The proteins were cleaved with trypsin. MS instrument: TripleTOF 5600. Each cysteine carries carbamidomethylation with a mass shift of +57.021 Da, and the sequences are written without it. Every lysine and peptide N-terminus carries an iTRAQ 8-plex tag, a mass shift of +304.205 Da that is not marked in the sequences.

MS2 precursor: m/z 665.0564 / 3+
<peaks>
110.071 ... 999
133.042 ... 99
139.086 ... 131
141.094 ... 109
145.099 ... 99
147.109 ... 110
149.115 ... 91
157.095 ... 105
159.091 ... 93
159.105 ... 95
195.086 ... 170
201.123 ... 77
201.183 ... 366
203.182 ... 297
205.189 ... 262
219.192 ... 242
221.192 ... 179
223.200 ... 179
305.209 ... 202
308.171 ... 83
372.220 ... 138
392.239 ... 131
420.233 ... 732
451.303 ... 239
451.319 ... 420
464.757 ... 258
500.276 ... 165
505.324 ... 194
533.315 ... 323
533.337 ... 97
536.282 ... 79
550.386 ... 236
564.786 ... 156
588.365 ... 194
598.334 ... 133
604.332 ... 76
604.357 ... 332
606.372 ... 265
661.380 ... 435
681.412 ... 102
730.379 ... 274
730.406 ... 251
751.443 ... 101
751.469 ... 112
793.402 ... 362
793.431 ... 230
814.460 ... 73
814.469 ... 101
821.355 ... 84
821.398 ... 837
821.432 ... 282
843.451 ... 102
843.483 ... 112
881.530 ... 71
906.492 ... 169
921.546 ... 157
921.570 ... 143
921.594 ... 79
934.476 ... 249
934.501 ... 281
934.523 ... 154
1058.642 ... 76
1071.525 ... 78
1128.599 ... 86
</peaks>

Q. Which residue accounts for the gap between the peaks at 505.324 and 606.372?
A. A gap of 101.048 fits threonine (T), residue mass 101.048.

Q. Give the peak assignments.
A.
- 110.07: imm. H
- 305.21: intact tag
- 372.22: b4²⁺
- 392.24: b1
- 451.32: y1
- 464.76: b6²⁺
- 500.28: b7²⁺
- 505.32: b2
- 533.34: y7²⁺
- 550.39: y2
- 588.37: b3-H2O
- 598.33: b9-H2O²⁺
- 606.37: b3
- 681.41: y3
- 814.47: b5
- 881.53: y5

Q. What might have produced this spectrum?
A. SITHANALTVMVK (confidence 0.99)

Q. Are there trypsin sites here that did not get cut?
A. No.

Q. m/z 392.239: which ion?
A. Peak m/z 392.239 -> b1: the first residue (S), charge 1+.

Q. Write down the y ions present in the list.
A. y1, y2, y3, y5 and y7.